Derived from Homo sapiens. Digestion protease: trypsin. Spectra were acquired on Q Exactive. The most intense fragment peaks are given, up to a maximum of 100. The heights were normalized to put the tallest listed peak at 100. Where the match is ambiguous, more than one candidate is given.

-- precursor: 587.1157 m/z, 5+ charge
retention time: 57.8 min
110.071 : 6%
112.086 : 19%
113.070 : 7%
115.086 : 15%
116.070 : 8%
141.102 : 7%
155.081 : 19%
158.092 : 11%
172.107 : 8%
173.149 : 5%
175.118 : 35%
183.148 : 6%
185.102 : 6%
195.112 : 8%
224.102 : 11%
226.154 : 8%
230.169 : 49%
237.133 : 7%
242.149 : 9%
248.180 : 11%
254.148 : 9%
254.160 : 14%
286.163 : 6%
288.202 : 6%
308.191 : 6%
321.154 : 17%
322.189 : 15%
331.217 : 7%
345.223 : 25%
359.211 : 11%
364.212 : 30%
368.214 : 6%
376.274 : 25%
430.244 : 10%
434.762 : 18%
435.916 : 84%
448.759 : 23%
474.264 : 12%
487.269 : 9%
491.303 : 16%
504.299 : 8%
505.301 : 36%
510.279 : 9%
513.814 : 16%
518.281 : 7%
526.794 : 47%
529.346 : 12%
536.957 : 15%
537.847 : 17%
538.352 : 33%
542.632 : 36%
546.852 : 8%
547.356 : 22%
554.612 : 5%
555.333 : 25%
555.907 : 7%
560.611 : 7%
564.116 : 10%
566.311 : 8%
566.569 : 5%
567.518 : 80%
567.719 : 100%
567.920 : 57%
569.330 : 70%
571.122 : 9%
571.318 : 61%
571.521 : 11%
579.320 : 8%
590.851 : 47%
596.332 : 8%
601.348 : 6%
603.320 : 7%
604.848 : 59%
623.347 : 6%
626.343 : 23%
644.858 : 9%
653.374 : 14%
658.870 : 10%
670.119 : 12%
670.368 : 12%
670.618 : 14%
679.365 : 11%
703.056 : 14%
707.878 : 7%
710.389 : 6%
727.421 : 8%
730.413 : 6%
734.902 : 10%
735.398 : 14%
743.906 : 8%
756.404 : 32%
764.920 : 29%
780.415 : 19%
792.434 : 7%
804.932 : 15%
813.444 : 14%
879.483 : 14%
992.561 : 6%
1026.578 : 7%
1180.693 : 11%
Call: [+229.1629]-EAGRPGVLQAPPGS[+79.9663]PRPLDRPEGLR [confident]
Modified residues: a TMT 6/10/11-plex tag on the N-terminus and phosphorylation on S14 | Chemical formula: C121[13C]4H209N39[15N]O39P | Theoretical neutral mass: 2930.5443 Da | Explained intensity: 61% | Bond coverage: 18 of 24 | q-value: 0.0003 | Protein: Trinucleotide repeat-containing gene 18 protein (TNRC18, O15417)
Fragment ions: 112.086 imm R-17, 155.081 PG internal, 158.092 y1-17, 175.118 y1, 195.112 PP internal, 230.169 cleaved tag, 242.149 LQ internal, 254.148 PGV internal, 254.160 RP internal, 286.163 y5^2, 288.202 y2, 322.189 b4^2, 331.217 a1, 345.223 y3, 359.211 b1, 364.212 y6^2, 430.244 b2, 435.916 y11^3, 448.759 b7^2, 474.264 y4, 487.269 b3, 505.301 b8^2, 518.281 y9-17^2, 526.794 y9^2, 567.518 p-98^5, 567.719 p-98^5 iso1, 567.920 p-98^5 iso2, 569.330 b9^2, 571.318 y5, 579.320 PRPLD internal, 596.332 b10-17^2, 604.848 b10^2, 626.343 b4-17, 644.858 b11-17^2, 653.374 b11^2, 710.389 y6-17, 727.421 y6, 730.413 b13^2, 764.920 b14-98^2, 780.415 b6-17, 813.444 b15-98^2, 879.483 b7-17, 992.561 b8-17